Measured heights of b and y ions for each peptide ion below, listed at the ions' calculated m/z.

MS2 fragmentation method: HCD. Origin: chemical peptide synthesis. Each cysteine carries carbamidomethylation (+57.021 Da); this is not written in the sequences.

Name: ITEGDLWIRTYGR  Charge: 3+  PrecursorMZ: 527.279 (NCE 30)
175.119=400(y1)  215.139=1200(b2)  383.222=100(y6++)  476.262=200(y7++)  496.251=200(y4)
532.804=2100(y8++)  590.317=400(y9++)  618.828=3701(y10++)  674.848=500(b11++)  683.349=10000(y11++)
733.873=10000(y12++)

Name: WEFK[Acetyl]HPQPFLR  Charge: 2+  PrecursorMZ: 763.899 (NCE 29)
175.119=900(y1)  316.129=1400(b2)  447.751=800(y7++)  463.198=500(b3)  532.324=1600(y4)
532.804=1000(y8++)  606.338=2800(y9++)  633.303=800(b4)  660.383=300(y5)  670.859=700(y10++)
757.436=10000(y6)  770.362=2400(b5)  867.415=100(b6)  894.494=4199(y7)  995.473=700(b7)
1064.600=700(y8)  1211.668=1000(y9)  1352.679=300(b10)

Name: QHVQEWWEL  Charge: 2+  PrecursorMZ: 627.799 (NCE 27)
132.102=2400(y1)  261.145=1100(y2)  266.125=600(b2)  365.193=800(b3)  447.224=1300(y3)
493.252=1200(b4)  497.730=1000(b7++)  622.294=2900(b5)  808.374=10000(b6)  994.453=8301(b7)
1123.496=1899(b8)

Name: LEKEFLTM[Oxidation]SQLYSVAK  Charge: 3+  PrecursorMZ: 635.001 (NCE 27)
147.113=1899(y1)  159.113=100(y3++)  218.150=3501(y2)  243.134=3601(b2)  284.160=200(y5++)
317.218=1000(y3)  324.174=100(b5++)  340.703=300(y6++)  371.229=700(b3)  380.716=200(b6++)
404.250=3799(y4)  404.732=200(y7++)  431.239=800(b7++)  448.248=400(y8++)  500.271=1300(b4)
504.757=1300(b8++)  521.766=2000(y9++)  548.273=1200(b9++)  567.314=8599(y5)  572.289=2800(y10++)
612.302=1300(b10++)  628.831=400(y11++)  647.340=2400(b5)  668.844=700(b11++)  680.398=10000(y6)
750.376=100(b12++)  760.424=3701(b6)  808.456=3000(y7)  830.934=3999(y14++)  861.472=2200(b7)
878.945=100(b15++)  895.488=9702(y8)  1008.507=600(b8)  1042.524=1899(y9)  1095.539=500(b9)
1143.571=800(y10)  1223.598=400(b10)  1336.682=200(b11)

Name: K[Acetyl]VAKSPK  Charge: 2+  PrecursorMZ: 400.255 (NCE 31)
147.113=5601(y1)  230.150=1400(y4++)  244.166=7300(y2)  270.181=3101(b2)  327.203=1300(b6++)
331.198=4800(y3)  341.218=2000(b3)  459.293=1000(y4)  469.313=300(b4)  530.330=10000(y5)
556.345=2000(b5)  629.398=3899(y6)

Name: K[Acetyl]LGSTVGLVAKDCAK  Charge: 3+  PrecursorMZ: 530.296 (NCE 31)
147.113=400(y1)  171.113=200(b3++)  284.197=1100(b2)  341.218=500(b3)  346.673=400(y6++)
378.181=600(y3)  396.208=600(y7++)  452.750=200(y8++)  481.260=1100(y9++)  493.208=900(y4)
529.298=200(b5)  530.795=1100(y10++)  581.318=700(y11++)  621.302=1000(y5)  624.834=800(y12++)
653.345=10000(y13++)  685.388=600(b7)  692.340=3101(y6)  709.887=2700(y14++)  791.408=2200(y7)
798.472=300(b8)  904.492=600(y8)  961.514=3301(y9)  1060.582=400(y10)